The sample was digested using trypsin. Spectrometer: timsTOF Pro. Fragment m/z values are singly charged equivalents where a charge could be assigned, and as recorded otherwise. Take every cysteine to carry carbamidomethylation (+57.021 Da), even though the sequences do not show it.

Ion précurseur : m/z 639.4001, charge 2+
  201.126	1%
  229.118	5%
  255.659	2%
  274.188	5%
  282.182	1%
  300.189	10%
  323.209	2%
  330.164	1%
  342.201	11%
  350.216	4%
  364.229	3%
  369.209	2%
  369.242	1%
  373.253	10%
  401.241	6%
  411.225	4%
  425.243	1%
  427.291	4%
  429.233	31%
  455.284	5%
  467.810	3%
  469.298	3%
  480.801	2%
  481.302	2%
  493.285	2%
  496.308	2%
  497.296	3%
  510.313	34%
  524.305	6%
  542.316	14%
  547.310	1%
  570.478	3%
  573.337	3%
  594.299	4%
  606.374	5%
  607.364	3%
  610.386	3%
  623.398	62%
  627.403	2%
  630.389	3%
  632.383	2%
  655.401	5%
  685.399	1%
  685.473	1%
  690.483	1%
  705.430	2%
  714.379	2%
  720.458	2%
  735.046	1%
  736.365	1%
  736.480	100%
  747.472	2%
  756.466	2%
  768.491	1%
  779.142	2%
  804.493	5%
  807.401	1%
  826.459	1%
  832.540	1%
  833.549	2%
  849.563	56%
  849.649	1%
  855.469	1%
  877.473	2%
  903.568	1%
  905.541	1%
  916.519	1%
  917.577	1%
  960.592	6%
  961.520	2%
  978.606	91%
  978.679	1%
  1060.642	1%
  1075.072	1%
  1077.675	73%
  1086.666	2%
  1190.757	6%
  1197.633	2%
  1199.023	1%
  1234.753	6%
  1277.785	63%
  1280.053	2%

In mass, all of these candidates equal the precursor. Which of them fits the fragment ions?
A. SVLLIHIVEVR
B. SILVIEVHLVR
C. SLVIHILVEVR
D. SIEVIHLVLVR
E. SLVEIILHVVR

The answer is SLVEIILHVVR, option E.

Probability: 99%
Ion assignments:
  201.126 b2
  229.118 VE internal
  274.188 y2
  282.182 b3-H2O
  300.189 b3
  342.201 LVE internal
  350.216 LHV internal
  373.253 y3
  401.241 a4
  411.225 b4-H2O
  429.233 b4
  455.284 LVEI internal
  469.298 EIIL internal
  480.801 y8-H2O^2+
  493.285 y4-NH3
  510.313 y4
  524.305 b5-H2O
  542.316 b5
  606.374 y5-NH3
  623.398 y5
  627.403 a6
  630.389 precursor-H2O^2+
  655.401 b6
  736.480 y6
  768.491 b7
  832.540 y7-NH3
  849.563 y7
  905.541 b8
  960.592 y8-H2O
  978.606 y8
  1060.642 y9-NH3
  1077.675 y9
  1190.757 y10
  1277.785 precursor